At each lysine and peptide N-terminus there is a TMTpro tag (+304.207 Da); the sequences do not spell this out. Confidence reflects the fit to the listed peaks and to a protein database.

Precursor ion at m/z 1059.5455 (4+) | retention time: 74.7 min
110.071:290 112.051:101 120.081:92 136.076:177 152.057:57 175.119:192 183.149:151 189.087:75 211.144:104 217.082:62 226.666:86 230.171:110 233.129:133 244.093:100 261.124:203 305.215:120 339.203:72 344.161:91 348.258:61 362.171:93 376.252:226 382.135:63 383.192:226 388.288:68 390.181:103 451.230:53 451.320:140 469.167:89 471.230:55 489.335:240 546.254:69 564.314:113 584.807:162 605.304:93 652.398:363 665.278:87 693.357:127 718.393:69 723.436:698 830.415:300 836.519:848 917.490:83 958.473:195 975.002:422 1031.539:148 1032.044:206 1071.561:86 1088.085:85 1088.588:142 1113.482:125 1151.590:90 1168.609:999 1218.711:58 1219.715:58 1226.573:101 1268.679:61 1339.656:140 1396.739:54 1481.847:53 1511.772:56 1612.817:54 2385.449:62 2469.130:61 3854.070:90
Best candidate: ALYAIPGLDYVSHEDILPYTSTDQ(deam)VPIQHELFER, probability 0.65; ALYAIPGLDYVSHEDILPYTSTDQVPIQHELFER selected as M+1, probability 0.30
Protein's organism: Homo sapiens
Measured neutral mass: 4234.153 Da
Annotation, assuming the first: [(110.071, "Imm-H"), (120.081, "Imm-F"), (136.076, "Imm-Y"), (175.119, "y1"), (183.149, "int. IP-28"), (189.087, "int. TS"), (211.144, "int. IP"), (217.082, "int. TD"), (233.129, "int. PY-28"), (261.124, "int. PY"), (305.215, "intact tag"), (339.203, "int. PIQ"), (344.161, "int. PYT-18"), (348.258, "a1"), (362.171, "int. PYT"), (376.252, "b1"), (382.135, "int. HED"), (383.192, "int. PGLD"), (451.230, "y3"), (469.167, "int. SHED"), (471.230, "y7-17^2+"), (489.335, "b2"), (546.254, "int. PGLDY"), (564.314, "y4"), (584.807, "y9^2+"), (605.304, "int. PIQHE"), (652.398, "b3"), (665.278, "int. PYTSTD"), (693.357, "y5"), (718.393, "int. PIQHEL"), (723.436, "b4"), (830.415, "y6"), (836.519, "b5"), (917.490, "b14^2+"), (958.473, "y7"), (975.002, "b15^2+"), (1031.539, "b16^2+"), (1032.044, "b16^2+ iso1"), (1071.561, "y8"), (1088.085, "b17^2+"), (1088.588, "b17^2+ iso1"), (1151.590, "y9-17"), (1168.609, "y9"), (1218.711, "b9"), (1219.715, "b9 iso1"), (1268.679, "b20^2+")]

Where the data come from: The material is from Homo sapiens. Sample conditions: strain: LNCaP; material: nuclear lysate. Proteolysis: trypsin. Fragmentation: HCD; instrument: Orbitrap Exploris 480.